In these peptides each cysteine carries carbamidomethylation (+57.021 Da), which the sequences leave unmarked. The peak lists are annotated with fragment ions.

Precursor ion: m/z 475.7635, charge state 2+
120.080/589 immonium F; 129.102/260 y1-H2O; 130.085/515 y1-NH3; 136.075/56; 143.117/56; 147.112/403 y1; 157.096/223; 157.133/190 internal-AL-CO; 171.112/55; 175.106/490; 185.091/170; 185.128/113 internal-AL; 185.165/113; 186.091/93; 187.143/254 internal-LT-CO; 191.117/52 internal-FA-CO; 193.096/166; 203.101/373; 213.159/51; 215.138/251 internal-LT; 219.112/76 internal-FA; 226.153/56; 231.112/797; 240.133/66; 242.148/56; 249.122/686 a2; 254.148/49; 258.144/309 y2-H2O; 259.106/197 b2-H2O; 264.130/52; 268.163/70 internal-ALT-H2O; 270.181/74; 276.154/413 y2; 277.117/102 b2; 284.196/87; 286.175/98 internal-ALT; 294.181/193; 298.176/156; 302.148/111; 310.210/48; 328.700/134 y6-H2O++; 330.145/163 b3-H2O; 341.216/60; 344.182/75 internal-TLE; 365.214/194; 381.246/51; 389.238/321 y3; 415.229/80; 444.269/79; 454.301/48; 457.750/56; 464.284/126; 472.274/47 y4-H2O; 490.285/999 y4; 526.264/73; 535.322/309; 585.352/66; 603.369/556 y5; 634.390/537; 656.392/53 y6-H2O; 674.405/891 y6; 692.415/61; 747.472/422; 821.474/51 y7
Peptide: EFALTLEK
Match confidence: 0.99
Modified residues: none
Elemental formula: C44H71N9O14
Explained intensity: 58%
Backbone bonds with an ion: 7 of 7
Organism: Caenorhabditis elegans
Observed mass: 949.512 Da
Stretches of unproven order: none

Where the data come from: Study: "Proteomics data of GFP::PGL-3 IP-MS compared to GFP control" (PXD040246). Species: Caenorhabditis elegans. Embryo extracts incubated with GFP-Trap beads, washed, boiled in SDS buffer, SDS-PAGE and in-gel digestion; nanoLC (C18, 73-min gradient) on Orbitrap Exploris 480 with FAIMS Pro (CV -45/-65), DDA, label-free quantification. The proteins were cleaved with trypsin. Tandem mass spectra were obtained on Orbitrap Exploris 480 by means of HCD fragmentation.